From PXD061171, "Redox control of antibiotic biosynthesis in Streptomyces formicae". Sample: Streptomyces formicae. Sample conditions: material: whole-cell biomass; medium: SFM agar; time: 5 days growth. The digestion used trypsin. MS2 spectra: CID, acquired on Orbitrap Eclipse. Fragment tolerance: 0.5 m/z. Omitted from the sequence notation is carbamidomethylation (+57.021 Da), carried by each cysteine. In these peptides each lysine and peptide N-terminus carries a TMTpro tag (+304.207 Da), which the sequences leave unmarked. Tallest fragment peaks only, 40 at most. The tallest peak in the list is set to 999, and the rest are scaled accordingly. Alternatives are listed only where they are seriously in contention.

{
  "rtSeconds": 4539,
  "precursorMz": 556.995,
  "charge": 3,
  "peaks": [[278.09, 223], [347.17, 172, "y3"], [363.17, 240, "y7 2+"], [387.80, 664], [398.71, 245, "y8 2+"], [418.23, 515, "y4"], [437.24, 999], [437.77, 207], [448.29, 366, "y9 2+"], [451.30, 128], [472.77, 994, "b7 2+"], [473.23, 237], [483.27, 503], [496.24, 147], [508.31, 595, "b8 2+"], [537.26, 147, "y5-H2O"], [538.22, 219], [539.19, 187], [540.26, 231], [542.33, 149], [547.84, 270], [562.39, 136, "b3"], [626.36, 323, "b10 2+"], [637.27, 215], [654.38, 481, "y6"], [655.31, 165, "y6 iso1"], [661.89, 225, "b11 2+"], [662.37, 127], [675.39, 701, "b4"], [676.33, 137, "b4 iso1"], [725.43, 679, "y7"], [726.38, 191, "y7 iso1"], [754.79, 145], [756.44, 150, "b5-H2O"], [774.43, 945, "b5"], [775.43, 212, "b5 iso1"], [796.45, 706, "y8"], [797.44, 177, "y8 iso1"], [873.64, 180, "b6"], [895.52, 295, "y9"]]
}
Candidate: EAGLVVAAVHAATR (99%)
Modified residues: only the fixed ones; Chemical formula: C67[13C]7H126N20[15N]2O21; Backbone bonds with an ion: 8 of 13; Protein: Methionine aminopeptidase (map, A0A291QEH5)